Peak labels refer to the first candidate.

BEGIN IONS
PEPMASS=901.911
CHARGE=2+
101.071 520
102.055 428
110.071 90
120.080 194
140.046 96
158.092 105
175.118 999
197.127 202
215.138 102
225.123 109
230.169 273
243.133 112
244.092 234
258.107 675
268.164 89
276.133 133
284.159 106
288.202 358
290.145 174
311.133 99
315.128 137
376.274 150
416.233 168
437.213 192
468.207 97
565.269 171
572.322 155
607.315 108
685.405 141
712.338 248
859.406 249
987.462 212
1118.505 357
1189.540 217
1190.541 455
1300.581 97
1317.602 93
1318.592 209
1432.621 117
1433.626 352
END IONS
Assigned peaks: 101.07 a2; 102.06 immonium E; 120.08 immonium F; 158.09 y1-NH3; 175.12 y1; 215.14 internal-EL-CO; 225.12 internal-EL-H2O; 243.13 internal-EL; 244.09 internal-DQ; 258.11 b3; 276.13 internal-QF; 290.15 y2; 315.13 internal-DQA; 437.21 y3; 468.21 b5-H2O; 565.27 y4; 712.34 y5; 859.41 y6; 987.46 y7; 1118.51 y8; 1189.54 y9; 1300.58 y10-NH3; 1317.60 y10; 1432.62 y11
Candidates, best first:
1. GAELDQAMQFFQFDR (very strong, 99%)
Theoretical neutral mass: 1801.8094 Da; Cleavages seen: 12 of 14; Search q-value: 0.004; Protein match: Spectrin beta chain (NEMVEDRAFT_v1g165235, A7S1C0); Protein positions: 1459-1473; Taxon: Nematostella vectensis; Observed mass: 1801.807 Da

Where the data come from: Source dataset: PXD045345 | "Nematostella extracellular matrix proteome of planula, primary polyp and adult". This one is from Nematostella vectensis. The proteins were cleaved with trypsin. Recorded on Q Exactive.